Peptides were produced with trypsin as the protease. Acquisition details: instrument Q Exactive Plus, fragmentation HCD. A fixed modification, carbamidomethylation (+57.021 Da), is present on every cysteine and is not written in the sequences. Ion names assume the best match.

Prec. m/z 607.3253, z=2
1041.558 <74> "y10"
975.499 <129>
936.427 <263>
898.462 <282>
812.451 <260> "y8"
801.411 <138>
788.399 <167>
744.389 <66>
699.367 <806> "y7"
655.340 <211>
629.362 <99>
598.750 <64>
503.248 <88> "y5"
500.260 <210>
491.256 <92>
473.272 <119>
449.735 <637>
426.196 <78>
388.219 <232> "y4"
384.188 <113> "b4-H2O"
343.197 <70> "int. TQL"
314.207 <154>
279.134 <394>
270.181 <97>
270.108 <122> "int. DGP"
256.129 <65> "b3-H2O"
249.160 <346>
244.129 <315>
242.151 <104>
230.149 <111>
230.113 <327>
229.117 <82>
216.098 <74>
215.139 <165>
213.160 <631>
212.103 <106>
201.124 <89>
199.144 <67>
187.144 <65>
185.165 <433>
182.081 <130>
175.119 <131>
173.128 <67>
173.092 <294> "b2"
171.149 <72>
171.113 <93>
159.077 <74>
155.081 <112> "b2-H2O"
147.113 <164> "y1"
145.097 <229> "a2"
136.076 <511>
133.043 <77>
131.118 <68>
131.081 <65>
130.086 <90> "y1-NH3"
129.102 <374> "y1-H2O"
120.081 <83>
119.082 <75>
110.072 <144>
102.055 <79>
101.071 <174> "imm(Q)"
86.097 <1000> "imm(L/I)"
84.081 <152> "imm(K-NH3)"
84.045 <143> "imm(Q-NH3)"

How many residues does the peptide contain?
Its length is 12 residues.

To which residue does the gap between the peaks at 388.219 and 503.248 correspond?
For a gap of 115.029, the match is aspartate (D), with residue mass 115.027.

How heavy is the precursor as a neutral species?
1212.636 Da, found by subtracting 1.00728 from the m/z and multiplying the difference by 2.

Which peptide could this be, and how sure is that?
TATQLPVDGPSK (confidence 0.99)

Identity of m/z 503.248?
m/z 503.248 is labelled y5, which refers to the last 5 residues (DGPSK), charge 1+.

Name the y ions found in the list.
y1, y4, y5, y7, y8 and y10.

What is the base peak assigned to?
The signal at m/z 86.097 corresponds to imm(L/I), namely the immonium ion of leucine or isoleucine.

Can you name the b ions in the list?
b2.